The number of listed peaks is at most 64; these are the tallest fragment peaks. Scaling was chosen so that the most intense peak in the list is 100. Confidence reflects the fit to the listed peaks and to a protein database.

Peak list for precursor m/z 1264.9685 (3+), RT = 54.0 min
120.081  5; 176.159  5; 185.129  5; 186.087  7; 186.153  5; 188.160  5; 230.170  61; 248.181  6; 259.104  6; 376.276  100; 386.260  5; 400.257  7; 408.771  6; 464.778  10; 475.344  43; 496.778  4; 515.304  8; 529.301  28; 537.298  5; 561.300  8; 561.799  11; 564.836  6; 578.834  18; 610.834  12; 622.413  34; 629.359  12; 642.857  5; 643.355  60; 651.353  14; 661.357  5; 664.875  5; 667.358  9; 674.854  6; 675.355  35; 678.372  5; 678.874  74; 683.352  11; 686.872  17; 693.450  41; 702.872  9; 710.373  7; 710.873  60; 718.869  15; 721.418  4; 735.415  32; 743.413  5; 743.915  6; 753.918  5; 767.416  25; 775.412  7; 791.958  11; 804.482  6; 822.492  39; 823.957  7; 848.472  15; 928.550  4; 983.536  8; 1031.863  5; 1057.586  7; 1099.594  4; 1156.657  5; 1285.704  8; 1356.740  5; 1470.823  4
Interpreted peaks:
376.276	y1
230.170	intact tag
475.344	y2
693.450	y4
822.492	y5
622.413	y3
718.869	b8²⁺
683.352	b7²⁺
775.412	b9²⁺
804.482	y5-H2O
259.104	int(SNG)
120.081	imm F
1099.594	y7
Top hit: [+229.1629]-M[+31.9898]K[+229.1629]EEEVEALLAGQEDSNGC[+57.0215]INYEAFVK[+229.1629], 0.35; alternatively another sequence or form, 0.65

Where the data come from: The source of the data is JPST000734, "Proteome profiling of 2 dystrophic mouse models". The sample originates from Mus musculus. Sample conditions: strain: C57BL/6 background; material: tibialis anterior muscle; health: mixed: healthy and Duchenne muscular dystrophy models; time: 80 weeks of age; multiplexed genotypes: wild type, mdx, mdx52 (3 mice each); fraction: IEF fraction 24. Peptides were produced with trypsin as the protease. Fragmentation was carried out by HCD, with Q Exactive as the instrument.